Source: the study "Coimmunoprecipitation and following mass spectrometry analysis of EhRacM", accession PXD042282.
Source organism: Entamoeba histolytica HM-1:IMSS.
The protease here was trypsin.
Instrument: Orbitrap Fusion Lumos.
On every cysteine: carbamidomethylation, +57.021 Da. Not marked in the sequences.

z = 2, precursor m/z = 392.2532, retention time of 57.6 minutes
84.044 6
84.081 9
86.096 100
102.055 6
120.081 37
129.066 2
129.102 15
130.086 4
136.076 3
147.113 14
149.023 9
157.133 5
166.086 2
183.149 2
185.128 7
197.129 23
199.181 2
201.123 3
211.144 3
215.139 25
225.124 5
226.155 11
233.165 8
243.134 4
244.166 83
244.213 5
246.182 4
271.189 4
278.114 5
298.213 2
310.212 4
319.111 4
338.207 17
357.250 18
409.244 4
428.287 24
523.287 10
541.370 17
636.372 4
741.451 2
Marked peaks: 147.11 y1, 244.17 y2, 357.25 y3, 428.29 y4, 541.37 y5, 271.19 y5++, 243.13 b2, 129.10 y1-H2O, 130.09 y1-NH3, 226.16 y2-H2O, 225.12 b2-H2O, 338.21 b3-H2O, 409.24 b4-H2O, 102.06 a1, 215.14 a2, 157.13 int LA-CO, 183.15 int LP-CO, 185.13 int LA, 211.14 int LP, 298.21 int LLA, 84.04 imm. E-H2O, 84.08 imm. K-NH3, 86.10 imm. L/I
Proposed peptide: ELLALPK, probability 0.99
Modified residues: none
Elemental formula: C37H66N8O10
Calculated mass: 782.4902 Da
Precursor error: +2.1 ppm
Explained intensity: 75%
Bonds covered: 5 of 6
Source protein: AP-3 complex subunit delta (EHI_164810, C4M1X4)
Organism: Entamoeba histolytica